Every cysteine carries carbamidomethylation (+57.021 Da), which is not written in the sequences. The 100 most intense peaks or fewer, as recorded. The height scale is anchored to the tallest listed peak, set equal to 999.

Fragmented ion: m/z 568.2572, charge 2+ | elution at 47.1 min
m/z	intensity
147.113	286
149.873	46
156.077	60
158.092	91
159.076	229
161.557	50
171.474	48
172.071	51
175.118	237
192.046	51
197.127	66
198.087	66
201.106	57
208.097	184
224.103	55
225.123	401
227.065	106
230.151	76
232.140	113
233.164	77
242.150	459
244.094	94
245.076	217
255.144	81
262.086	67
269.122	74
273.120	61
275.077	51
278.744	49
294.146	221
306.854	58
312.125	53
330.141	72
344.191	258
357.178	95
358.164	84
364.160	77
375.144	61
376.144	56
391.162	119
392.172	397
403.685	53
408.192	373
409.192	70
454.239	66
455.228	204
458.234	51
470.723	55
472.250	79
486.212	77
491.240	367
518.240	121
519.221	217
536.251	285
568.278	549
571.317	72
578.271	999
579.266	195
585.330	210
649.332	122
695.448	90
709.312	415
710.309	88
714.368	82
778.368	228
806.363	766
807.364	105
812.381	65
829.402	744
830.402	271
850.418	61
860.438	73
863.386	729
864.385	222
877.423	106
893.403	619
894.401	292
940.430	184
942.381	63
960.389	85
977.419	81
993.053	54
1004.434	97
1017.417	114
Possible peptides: {"TGNGPMSVCGR": "99%"}
Modified residues: only the fixed ones
Molecular formula: C43H74N16O16S2
Monoisotopic mass: 1134.4910 Da
Error: +7.8 ppm
Intensity explained: 36%
Backbone bonds with an ion: 9 of 10
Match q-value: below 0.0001
From protein: Double-stranded RNA-binding protein Staufen homolog 1 (STAU1, O95793)
Protein's organism: Homo sapiens
Precursor neutral mass: 1134.500 Da
Order not fixed by the main ion series: T1-G2
Annotated peaks: y1 = 175.118, y2 = 232.140, y3 = 392.172, y4 = 491.240, y5 = 578.271, y6 = 709.312, y7 = 806.363, y7 2+ = 403.685, y8 = 863.386, y9 = 977.419, b2 = 159.076, b3 = 273.120, b4 = 330.141, y1-NH3 = 158.092, y3-NH3 = 375.144, y10-NH3 = 1017.417, internal NGP = 269.122, y6 iso1 = 710.309, y7 iso1 = 807.364, y8 iso1 = 864.385

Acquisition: Material from Homo sapiens was analysed. Recorded for this sample: material: primary meningeal cells; extract: tryptic digest, total proteome. The protease here was trypsin. Analysis was carried out on Q Exactive HF.